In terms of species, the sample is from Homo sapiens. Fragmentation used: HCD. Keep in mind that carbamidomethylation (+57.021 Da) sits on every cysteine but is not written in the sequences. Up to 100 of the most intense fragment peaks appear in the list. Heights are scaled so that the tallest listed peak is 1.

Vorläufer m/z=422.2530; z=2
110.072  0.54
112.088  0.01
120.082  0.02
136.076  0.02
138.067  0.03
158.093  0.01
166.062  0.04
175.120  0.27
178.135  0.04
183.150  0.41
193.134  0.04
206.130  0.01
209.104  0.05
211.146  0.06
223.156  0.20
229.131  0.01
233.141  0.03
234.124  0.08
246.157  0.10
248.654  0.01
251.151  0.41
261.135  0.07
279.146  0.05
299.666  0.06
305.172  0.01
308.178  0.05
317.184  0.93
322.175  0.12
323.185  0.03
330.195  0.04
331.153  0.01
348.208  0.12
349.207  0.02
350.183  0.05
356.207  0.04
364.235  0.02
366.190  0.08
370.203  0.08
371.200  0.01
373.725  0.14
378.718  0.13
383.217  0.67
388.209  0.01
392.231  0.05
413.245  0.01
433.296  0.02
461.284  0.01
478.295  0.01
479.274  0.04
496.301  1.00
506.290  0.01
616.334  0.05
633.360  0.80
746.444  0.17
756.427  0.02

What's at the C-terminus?
R, that is, arginine.

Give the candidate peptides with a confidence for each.
PLHLHAR, probability 99%

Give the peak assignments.
110.072 [imm(H)], 112.088 [imm(R-NH3)], 158.093 [y1-NH3], 175.120 [y1], 183.150 [a2], 193.134 [b2-H2O], 209.104 [internal HA], 211.146 [b2], 223.156 [internal LH-CO], 229.131 [y2-NH3], 246.157 [y2], 248.654 [y4++], 251.151 [internal LH], 317.184 [y5++], 330.195 [b3-H2O], 348.208 [b3], 364.235 [internal LHL], 366.190 [y3-NH3], 373.725 [y6++], 383.217 [y3], 388.209 [internal HLH], 413.245 [precursor-H2O++], 479.274 [y4-NH3], 496.301 [y4], 616.334 [y5-NH3], 633.360 [y5], 746.444 [y6]

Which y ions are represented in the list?
y1, y2, y3, y4, y5 and y6.

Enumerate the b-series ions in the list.
b2 and b3.